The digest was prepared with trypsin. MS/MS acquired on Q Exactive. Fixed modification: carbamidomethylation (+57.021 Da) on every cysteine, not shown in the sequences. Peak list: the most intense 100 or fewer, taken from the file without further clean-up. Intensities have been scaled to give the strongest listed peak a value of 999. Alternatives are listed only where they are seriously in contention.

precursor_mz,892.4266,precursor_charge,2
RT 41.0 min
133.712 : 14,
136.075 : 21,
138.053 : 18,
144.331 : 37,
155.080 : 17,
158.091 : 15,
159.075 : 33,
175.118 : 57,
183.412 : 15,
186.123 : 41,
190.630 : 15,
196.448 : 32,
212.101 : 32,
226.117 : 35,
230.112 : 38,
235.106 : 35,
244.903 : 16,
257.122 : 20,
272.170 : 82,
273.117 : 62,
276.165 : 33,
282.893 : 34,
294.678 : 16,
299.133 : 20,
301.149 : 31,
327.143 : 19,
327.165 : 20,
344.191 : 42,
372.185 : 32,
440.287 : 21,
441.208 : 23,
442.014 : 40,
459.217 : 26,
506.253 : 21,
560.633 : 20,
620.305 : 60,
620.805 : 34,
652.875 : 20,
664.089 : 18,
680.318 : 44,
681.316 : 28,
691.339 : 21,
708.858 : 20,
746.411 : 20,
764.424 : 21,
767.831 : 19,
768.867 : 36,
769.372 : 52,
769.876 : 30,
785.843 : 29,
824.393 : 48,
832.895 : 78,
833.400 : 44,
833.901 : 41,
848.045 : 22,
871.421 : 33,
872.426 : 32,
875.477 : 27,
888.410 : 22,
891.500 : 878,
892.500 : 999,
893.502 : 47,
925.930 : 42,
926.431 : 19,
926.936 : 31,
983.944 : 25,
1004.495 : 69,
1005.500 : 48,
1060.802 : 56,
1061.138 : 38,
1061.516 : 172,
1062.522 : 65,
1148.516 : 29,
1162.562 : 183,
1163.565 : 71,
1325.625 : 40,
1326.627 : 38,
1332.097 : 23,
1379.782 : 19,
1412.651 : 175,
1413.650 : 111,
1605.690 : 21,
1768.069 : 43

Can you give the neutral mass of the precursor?
The neutral mass is 1782.839 Da, from (m/z − 1.00728) × 2.

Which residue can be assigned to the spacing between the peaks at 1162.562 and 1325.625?
For a gap of 163.063, the match is tyrosine (Y), with residue mass 163.063.

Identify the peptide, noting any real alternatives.
ASNVSYTGPQVSSTETR
ID confidence: 0.99
Close rivals: none found

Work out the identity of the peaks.
ion	m/z
Y immonium	136.075
y1-NH3	158.091
b2	159.075
y1	175.118
b3	273.117
y2	276.165
internal SNV	301.149
a4	344.191
b4	372.185
b5-H2O	441.208
b5	459.217
y4	506.253
y6	680.318
y6 13C	681.316
y9	1004.495
y9 13C	1005.500
y10	1061.516
y10 13C	1062.522
y11	1162.562
y11 13C	1163.565
y12	1325.625
y12 13C	1326.627
y13	1412.651
y13 13C	1413.650

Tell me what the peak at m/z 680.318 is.
m/z 680.318: y6, the last 6 residues (SSTETR), charge 1+.

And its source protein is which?
AHNAK nucleoprotein (AHNAK, A0A671VWS5), residues 168 to 184.